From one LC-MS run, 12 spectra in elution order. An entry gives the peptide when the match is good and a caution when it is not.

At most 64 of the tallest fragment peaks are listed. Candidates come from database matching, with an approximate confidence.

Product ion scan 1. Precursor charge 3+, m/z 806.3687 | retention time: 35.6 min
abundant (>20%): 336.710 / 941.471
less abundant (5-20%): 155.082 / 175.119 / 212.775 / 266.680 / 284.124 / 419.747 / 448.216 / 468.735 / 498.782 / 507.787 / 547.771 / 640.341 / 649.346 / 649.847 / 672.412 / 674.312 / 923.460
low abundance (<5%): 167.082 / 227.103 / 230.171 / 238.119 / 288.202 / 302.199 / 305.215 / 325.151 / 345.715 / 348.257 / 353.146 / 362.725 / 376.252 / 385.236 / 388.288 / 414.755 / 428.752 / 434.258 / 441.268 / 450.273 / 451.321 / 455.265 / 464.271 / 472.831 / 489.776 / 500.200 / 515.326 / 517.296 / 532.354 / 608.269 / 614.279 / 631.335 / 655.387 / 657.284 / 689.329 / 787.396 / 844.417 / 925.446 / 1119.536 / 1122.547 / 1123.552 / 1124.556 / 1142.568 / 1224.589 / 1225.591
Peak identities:
* 155.082 = internal PG
* 175.119 = y1
* 227.103 = internal PE
* 266.680 = b2^2+
* 284.124 = internal PAD
* 302.199 = b3^2+
* 305.215 = cleaved tag
* 336.710 = b4-H3PO4^2+
* 348.257 = a1
* 376.252 = b1
* 385.236 = b5-H3PO4^2+
* 428.752 = b6-H3PO4^2+
* 448.216 = y4
* 464.271 = b7-H3PO4^2+
* 468.735 = b6-H2O^2+
* 500.200 = internal PEGSE
* 515.326 = b2-NH3
* 532.354 = b2
* 547.771 = b8-H3PO4^2+
* 657.284 = y6-NH3
* 672.412 = b4-H3PO4
* 674.312 = y6
* 689.329 = b11-H3PO4^2+
* 787.396 = y7
* 844.417 = y8
* 923.460 = y9-H2O
* 941.471 = y9
* 1224.589 = y12
* 1225.591 = y12 isotope
Candidate sequences:
* (tmtpro)-ARAS(ph)PSAS(ph)PADPGLPEGSER at M+1: high
* (tmtpro)-ARAS(ph)PS(ph)ASPADPGLPEGSER at M+1: very low
Bonds covered: 10 of 19

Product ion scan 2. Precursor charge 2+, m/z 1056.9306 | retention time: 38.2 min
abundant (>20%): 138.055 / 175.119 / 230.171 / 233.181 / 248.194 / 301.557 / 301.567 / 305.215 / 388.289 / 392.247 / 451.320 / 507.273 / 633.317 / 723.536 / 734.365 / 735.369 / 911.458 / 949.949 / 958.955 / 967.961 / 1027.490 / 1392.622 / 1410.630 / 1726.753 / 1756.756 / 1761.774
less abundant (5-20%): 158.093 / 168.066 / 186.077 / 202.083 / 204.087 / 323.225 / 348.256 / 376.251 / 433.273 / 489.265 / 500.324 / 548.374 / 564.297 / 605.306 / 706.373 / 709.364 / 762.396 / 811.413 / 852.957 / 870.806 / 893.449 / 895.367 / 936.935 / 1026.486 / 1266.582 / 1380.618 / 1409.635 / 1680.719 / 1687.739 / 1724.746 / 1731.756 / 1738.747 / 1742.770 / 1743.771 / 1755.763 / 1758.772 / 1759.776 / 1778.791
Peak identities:
* 158.093 = y1-NH3
* 175.119 = y1
* 305.215 = cleaved tag
* 392.247 = b1
* 489.265 = b2-H2O
* 507.273 = b2
* 564.297 = b3
* 605.306 = y5-NH3
* 633.317 = b4-H3PO4
* 709.364 = y6
* 734.365 = b5-H3PO4
* 735.369 = b5-H3PO4 isotope
* 893.449 = y8-H2O
* 911.458 = y8
* 1026.486 = y9
* 1027.490 = y9 isotope
Candidate sequences:
* (tmtpro)-SDGS(ph)TSS(ph)DTTSNSFVR at M+1: low
* (tmtpro)-SDGS(ph)TS(ph)SDTTSNSFVR at M+1: very low
* (tmtpro)-SDGST(ph)SS(ph)DTTSNSFVR at M+1: very low
* (tmtpro)-SDGSTS(ph)S(ph)DTTSNSFVR at M+1: very low

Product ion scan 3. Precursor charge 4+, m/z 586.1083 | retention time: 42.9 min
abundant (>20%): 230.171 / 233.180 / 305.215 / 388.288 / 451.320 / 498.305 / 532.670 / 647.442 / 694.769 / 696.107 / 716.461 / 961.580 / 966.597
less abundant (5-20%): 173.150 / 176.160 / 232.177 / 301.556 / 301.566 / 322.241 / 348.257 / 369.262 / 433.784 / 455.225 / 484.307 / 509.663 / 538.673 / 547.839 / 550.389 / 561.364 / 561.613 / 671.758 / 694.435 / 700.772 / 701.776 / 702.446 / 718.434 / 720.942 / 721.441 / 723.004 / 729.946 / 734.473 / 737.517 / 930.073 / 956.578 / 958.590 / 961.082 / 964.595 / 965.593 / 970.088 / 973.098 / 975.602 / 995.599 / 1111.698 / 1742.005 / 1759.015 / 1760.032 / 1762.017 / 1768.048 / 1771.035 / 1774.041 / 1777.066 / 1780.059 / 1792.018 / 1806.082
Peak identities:
* 305.215 = cleaved tag
* 369.262 = b1^2+
* 433.784 = b2^2+
* 451.320 = y1
* 498.305 = b3^2+
* 509.663 = b5^3+
* 547.839 = b4^2+
* 550.389 = y2
* 561.364 = precursor-H3PO4^4+
* 561.613 = precursor-H3PO4^4+ isotope
* 647.442 = y3
* 716.461 = y4-H3PO4
* 737.517 = b1
* 995.599 = b3
Candidate sequences:
* (tmtpro)-K(tmtpro)EEVK(tmtpro)S(ph)PVK(tmtpro) at M+1: very high
Bonds covered: 8 of 8; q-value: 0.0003

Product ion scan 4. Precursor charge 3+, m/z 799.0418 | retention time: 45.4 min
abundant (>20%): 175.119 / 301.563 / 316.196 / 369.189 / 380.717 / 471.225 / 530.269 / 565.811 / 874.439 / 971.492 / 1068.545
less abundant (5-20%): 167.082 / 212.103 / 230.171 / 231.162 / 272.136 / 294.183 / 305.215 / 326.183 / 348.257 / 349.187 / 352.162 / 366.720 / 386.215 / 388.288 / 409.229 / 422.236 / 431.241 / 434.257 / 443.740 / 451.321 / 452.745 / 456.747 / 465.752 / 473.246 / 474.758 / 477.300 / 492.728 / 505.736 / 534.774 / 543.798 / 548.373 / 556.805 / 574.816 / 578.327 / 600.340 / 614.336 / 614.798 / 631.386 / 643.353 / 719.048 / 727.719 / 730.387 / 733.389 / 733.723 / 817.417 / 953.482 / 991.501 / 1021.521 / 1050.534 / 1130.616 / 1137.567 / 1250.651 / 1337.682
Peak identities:
* 175.119 = y1
* 212.103 = internal PN
* 231.162 = b1^2+
* 272.136 = y2-NH3
* 305.215 = cleaved tag
* 316.196 = b3-H3PO4^2+
* 369.189 = y3-NH3
* 380.717 = b4-H3PO4^2+
* 386.215 = y3
* 431.241 = b5-H3PO4^2+
* 471.225 = b5-H2O^2+
* 473.246 = y4
* 474.758 = b6-H3PO4^2+
* 530.269 = y5
* 534.774 = y11^2+
* 614.798 = b8-H3PO4^2+
* 631.386 = b3-H3PO4
* 643.353 = y6
* 730.387 = y7
* 817.417 = y8
* 874.439 = y9
* 953.482 = y10-H2O
* 971.492 = y10
* 1050.534 = y11-H2O
* 1068.545 = y11
* 1137.567 = y12-H3PO4
* 1250.651 = y13-H3PO4
* 1337.682 = y14-H3PO4
Candidate sequences:
* (tmtpro)-RTS(ph)ETSIS(ph)PPGSSIGSPNR at M+1: moderate
* (tmtpro)-RT(ph)SETSIS(ph)PPGSSIGSPNR at M+1: very low

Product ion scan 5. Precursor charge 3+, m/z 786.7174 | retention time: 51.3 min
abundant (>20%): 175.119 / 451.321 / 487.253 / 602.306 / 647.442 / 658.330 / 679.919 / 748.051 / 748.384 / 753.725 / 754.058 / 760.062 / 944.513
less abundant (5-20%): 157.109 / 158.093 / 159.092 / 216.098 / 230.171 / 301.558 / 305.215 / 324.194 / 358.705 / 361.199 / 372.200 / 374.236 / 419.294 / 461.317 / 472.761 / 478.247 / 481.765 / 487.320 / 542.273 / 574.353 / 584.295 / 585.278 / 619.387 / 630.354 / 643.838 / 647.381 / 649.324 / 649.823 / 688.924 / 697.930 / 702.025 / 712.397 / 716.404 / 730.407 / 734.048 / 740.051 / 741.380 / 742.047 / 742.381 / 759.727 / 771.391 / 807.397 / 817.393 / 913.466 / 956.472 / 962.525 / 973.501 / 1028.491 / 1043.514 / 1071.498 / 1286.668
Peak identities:
* 157.109 = y1-H2O
* 158.093 = y1-NH3
* 159.092 = immonium W
* 175.119 = y1
* 216.098 = internal SQ
* 305.215 = cleaved tag
* 324.194 = b3^2+
* 358.705 = b4-H3PO4^2+
* 361.199 = y2
* 372.200 = internal SQR
* 461.317 = b1
* 472.761 = b6-H3PO4^2+
* 478.247 = y8-H2O^2+
* 487.253 = y8^2+
* 584.295 = y5-H2O
* 585.278 = y5-NH3
* 602.306 = y5
* 619.387 = a3
* 630.354 = b3-NH3
* 643.838 = b9-H3PO4^2+
* 647.381 = b3
* 649.324 = y11-H2O^2+
* 649.823 = y11-H2O^2+ isotope
* 658.330 = y11^2+
* 716.404 = b4-H3PO4
* 741.380 = y6-NH3
* 742.381 = y6-NH3 isotope
* 753.725 = precursor-H3PO4^3+
* 754.058 = precursor-H3PO4^3+ isotope
* 944.513 = b6-H3PO4
* 956.472 = y8-NH3
* 973.501 = y8
* 1071.498 = y9-NH3
* 1286.668 = b9-H3PO4
Candidate sequences:
* (tmtpro)-RGES(ph)LDNLDSQRPGSWR at M+1: very high
Bonds covered: 7 of 16

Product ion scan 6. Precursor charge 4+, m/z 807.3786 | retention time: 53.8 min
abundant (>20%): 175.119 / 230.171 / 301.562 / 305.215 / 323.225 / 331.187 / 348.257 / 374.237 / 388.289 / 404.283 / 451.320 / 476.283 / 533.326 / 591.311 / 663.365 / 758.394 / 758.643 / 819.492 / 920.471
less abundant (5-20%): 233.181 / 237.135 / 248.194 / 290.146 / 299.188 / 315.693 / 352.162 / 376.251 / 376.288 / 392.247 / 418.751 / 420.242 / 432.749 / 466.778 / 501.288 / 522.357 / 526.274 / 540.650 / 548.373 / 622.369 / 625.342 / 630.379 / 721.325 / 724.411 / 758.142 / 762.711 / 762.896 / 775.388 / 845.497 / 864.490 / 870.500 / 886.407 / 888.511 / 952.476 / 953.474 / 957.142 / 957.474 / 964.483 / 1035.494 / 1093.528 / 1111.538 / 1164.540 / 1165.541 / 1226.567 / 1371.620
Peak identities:
* 175.119 = y1
* 290.146 = y2
* 305.215 = cleaved tag
* 466.778 = b5^2+
* 501.288 = b6-H3PO4^2+
* 526.274 = y4
* 625.342 = y5
* 663.365 = b3
* 724.411 = y6
* 964.483 = y8-H2O
* 1093.528 = y9-H2O
* 1111.538 = y9
* 1226.567 = y10
Candidate sequences:
* (tmtpro)-TQELRS(ph)AK(tmtpro)DS(ph)DDEEEVVHVDR at M+1: very high
Bonds covered: 9 of 20; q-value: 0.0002

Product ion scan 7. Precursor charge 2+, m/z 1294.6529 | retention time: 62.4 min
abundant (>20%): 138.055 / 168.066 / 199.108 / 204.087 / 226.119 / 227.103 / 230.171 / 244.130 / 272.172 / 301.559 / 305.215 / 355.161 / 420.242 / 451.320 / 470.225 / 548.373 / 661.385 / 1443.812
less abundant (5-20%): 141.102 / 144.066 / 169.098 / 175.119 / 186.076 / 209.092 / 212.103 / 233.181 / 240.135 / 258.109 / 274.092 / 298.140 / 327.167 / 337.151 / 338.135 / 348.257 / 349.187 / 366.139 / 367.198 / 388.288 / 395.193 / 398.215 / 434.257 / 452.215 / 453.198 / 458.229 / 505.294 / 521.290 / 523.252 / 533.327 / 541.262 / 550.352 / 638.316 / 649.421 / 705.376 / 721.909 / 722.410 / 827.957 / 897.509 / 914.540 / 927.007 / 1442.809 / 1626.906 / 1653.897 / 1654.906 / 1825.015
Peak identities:
* 226.119 = y2-H2O
* 227.103 = y2-NH3
* 244.130 = y2
* 298.140 = internal APE
* 305.215 = cleaved tag
* 355.161 = y3-H2O
* 367.198 = internal PTPA
* 395.193 = internal PAPE
* 420.242 = b1
* 452.215 = y4-H2O
* 453.198 = y4-NH3
* 470.225 = y4
* 523.252 = y5-H2O
* 533.327 = b2
* 541.262 = y5
* 638.316 = y6
* 661.385 = b3
* 721.909 = b11-H3PO4^2+
* 722.410 = b11-H3PO4^2+ isotope
* 897.509 = b5-NH3
* 914.540 = b5
* 1442.809 = b11-H3PO4
* 1443.812 = b11-H3PO4 isotope
* 1653.897 = b13-H3PO4
* 1654.906 = b13-H3PO4 isotope
Candidate sequences:
* (tmtpro)-DIQPRPPPPAS(ph)PNPTPAPEQP at M+1: moderate
* (tmtpro)-DIQPRPPPPASPNPT(ph)PAPEQP at M+1: very low
* (tmtpro)-DIQPRPPPPAS(ph)PN(deam)PTPAPEQP: very low

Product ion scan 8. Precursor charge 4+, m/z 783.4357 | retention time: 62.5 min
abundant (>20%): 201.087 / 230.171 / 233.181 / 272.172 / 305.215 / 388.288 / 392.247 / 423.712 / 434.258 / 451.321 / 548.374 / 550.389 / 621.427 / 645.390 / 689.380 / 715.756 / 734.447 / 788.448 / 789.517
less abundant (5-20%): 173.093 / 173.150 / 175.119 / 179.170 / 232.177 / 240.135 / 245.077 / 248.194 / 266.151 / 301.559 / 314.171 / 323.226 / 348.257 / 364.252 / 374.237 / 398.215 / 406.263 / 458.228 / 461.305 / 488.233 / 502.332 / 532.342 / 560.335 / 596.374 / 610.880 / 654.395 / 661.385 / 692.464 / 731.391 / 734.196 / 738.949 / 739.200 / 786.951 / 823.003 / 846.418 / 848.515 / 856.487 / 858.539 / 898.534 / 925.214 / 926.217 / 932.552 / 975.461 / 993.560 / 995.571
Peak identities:
* 173.093 = internal AE-CO
* 201.087 = internal AE
* 240.135 = internal PAA
* 305.215 = cleaved tag
* 364.252 = a1
* 392.247 = b1
* 451.321 = y1
* 461.305 = a2
* 532.342 = a3
* 550.389 = y2
* 560.335 = b3
* 610.880 = b6^2+
* 621.427 = y3
* 645.390 = b7-H3PO4^2+
* 661.385 = a4
* 689.380 = b4
* 692.464 = y4
* 786.951 = b10-H3PO4^2+
* 788.448 = b5
* 789.517 = y5
* 823.003 = y11-H3PO4^2+
* 858.539 = y6-H3PO4
Candidate sequences:
* (tmtpro)-SPAEVK(tmtpro)S(ph)PGEAK(tmtpro)S(ph)PAAVK(tmtpro) at M+1: very high
Bonds covered: 10 of 17; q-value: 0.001

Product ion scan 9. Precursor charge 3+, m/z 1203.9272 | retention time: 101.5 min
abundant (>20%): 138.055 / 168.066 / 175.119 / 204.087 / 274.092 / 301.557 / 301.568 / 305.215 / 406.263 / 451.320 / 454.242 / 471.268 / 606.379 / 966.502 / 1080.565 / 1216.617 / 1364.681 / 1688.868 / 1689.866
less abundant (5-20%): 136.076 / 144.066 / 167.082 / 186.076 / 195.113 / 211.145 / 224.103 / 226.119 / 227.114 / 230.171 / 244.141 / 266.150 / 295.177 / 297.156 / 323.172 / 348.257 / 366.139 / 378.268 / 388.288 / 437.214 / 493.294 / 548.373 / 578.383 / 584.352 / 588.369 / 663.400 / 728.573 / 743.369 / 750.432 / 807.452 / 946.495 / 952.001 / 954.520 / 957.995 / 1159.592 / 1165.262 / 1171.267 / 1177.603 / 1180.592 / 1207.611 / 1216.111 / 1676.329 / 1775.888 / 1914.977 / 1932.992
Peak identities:
* 136.076 = immonium Y
* 175.119 = y1
* 211.145 = internal PL
* 244.141 = internal SR
* 297.156 = internal PAQ
* 305.215 = cleaved tag
* 378.268 = a1
* 406.263 = b1
* 454.242 = y4-NH3
* 471.268 = y4
* 493.294 = b2
* 578.383 = a3
* 584.352 = y5
* 588.369 = b3-H2O
* 606.379 = b3
* 663.400 = b4
* 750.432 = b5
* 807.452 = b6
* 946.495 = y9
* 954.520 = b7
* 957.995 = y18-NH3^2+
* 966.502 = y18^2+
* 1080.565 = b9-H3PO4
* 1180.592 = y11
* 1207.611 = y23-NH3^2+
* 1216.111 = y23^2+
* 1216.617 = y23^2+ isotope
* 1364.681 = y13
* 1688.868 = y16
* 1689.866 = y16 isotope
* 1914.977 = y18-NH3
Candidate sequences:
* (tmtpro)-TSLGSGFGS(ph)PSVTDSRPLNPSAYSSSTLPAQR at M+1: very high
Bonds covered: 16 of 31; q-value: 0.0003

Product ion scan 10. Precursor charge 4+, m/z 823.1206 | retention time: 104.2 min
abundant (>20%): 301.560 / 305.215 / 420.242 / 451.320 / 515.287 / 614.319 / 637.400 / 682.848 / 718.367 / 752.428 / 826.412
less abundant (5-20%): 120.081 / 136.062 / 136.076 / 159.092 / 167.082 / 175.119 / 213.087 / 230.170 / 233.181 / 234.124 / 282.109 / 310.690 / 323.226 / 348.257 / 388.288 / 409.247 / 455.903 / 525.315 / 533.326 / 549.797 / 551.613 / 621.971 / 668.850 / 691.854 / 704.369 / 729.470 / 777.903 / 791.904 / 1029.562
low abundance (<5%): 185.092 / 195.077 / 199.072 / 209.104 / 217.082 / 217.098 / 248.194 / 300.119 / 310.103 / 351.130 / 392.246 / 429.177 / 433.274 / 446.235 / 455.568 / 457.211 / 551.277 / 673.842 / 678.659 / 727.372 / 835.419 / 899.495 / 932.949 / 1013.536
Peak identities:
* 120.081 = immonium F
* 159.092 = immonium W
* 167.082 = internal SP-H2O
* 185.092 = internal SP
* 209.104 = internal HA
* 213.087 = internal PD
* 282.109 = internal SPD-H2O
* 300.119 = internal SPD
* 305.215 = cleaved tag
* 310.690 = y2-NH3^2+
* 392.246 = a1
* 409.247 = b4^2+
* 420.242 = b1
* 451.320 = y1
* 515.287 = b6^2+
* 533.326 = b2
* 549.797 = b7-H3PO4^2+
* 614.319 = b8-H3PO4^2+
* 637.400 = y2
* 682.848 = b9-H3PO4^2+
* 718.367 = b10-H3PO4^2+
* 752.428 = y3
* 791.904 = b11-H3PO4^2+
* 835.419 = b12-H3PO4^2+
* 899.495 = y4
* 1013.536 = y5
* 1029.562 = b6
Candidate sequences:
* (tmtpro)-DLQRPDS(ph)EHAFSPDS(ph)ENFDWK(tmtpro) at M+1: moderate
* (tmtpro)-DLQRPDS(ph)EHAFS(ph)PDSENFDWK(tmtpro) at M+1: very low

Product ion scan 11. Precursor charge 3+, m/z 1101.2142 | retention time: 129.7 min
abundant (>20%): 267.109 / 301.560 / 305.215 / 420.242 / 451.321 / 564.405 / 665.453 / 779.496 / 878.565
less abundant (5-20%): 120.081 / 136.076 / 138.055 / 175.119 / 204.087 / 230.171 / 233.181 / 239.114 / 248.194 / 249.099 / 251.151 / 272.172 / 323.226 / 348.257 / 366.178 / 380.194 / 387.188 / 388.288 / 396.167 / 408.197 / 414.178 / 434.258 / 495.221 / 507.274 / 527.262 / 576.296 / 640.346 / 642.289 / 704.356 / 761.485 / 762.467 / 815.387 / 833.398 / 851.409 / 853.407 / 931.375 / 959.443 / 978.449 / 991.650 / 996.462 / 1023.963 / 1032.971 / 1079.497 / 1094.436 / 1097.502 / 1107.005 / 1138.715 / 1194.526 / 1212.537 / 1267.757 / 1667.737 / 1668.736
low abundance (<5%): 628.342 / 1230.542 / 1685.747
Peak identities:
* 120.081 = immonium F
* 136.076 = immonium Y
* 239.114 = internal HE-CO
* 249.099 = internal HE-H2O
* 251.151 = internal LH
* 267.109 = internal HE
* 305.215 = cleaved tag
* 366.178 = internal DLH
* 380.194 = internal LHE
* 387.188 = internal TGID
* 396.167 = internal HEF-H2O
* 414.178 = internal HEF
* 420.242 = b1
* 451.321 = y1
* 495.221 = internal DLHE
* 507.274 = b2
* 527.262 = internal LHEF
* 564.405 = y2
* 576.296 = b3-H3PO4
* 665.453 = y3
* 704.356 = b4-H3PO4
* 761.485 = y4-H2O
* 762.467 = y4-NH3
* 779.496 = y4
* 833.398 = b5-H3PO4
* 878.565 = y5
* 931.375 = b5
* 991.650 = y6
* 996.462 = b6-H3PO4
* 1032.971 = b16-H3PO4^2+
* 1094.436 = b6
* 1097.502 = b7-H3PO4
* 1138.715 = y7
* 1212.537 = b8-H3PO4
* 1267.757 = y8
* 1685.747 = b13-H3PO4
Candidate sequences:
* (tmtpro)-DSS(ph)QEYTDSTGIDLHEFLVNTLK(tmtpro) at M+1: very high
Bonds covered: 12 of 22

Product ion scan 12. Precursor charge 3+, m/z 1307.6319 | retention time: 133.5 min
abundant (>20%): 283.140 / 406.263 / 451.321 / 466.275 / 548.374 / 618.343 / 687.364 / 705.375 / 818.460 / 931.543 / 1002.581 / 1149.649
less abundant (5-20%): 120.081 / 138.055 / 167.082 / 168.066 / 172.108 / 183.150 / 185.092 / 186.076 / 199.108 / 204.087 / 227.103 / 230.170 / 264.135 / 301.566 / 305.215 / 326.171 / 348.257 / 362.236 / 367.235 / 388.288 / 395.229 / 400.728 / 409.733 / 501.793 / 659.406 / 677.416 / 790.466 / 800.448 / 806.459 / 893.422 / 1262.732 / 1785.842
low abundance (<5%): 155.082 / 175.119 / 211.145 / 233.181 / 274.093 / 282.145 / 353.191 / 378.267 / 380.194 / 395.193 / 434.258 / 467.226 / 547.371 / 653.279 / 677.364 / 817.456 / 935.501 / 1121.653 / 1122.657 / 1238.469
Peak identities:
* 120.081 = immonium F
* 155.082 = internal PG
* 183.150 = internal IP-CO
* 199.108 = internal PE-CO
* 211.145 = internal IP
* 227.103 = internal PE
* 283.140 = internal PGQ
* 305.215 = cleaved tag
* 326.171 = internal PEV
* 378.267 = a1
* 380.194 = internal PGQP
* 406.263 = b1
* 451.321 = y1
* 548.374 = y2
* 618.343 = b3
* 659.406 = y3-H2O
* 677.416 = y3
* 687.364 = b4-H2O
* 705.375 = b4
* 790.466 = a5
* 800.448 = b5-H2O
* 806.459 = y4
* 818.460 = b5
* 931.543 = b6
* 935.501 = y5
* 1002.581 = b7
* 1121.653 = a8
* 1122.657 = a8 isotope
* 1149.649 = b8
* 1262.732 = b9
Candidate sequences:
* (tmtpro)-TPDSLIAFIPGQPS(ph)PIPEVSEES(ph)EEEEPK(tmtpro) at M+1: low
* (tmtpro)-TPDSLIAFIPGQPS(ph)PIPEVS(ph)EESEEEEPK(tmtpro) at M+1: very low
* (tmtpro)-TPDSLIAFIPGQPSPIPEVS(ph)EES(ph)EEEEPK(tmtpro) at M+1: very low

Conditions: Source species: Mus musculus. Sample conditions: material: brain. Proteins were proteolysed with trypsin. Spectra were acquired by HCD fragmentation; the instrument was Q Exactive HF.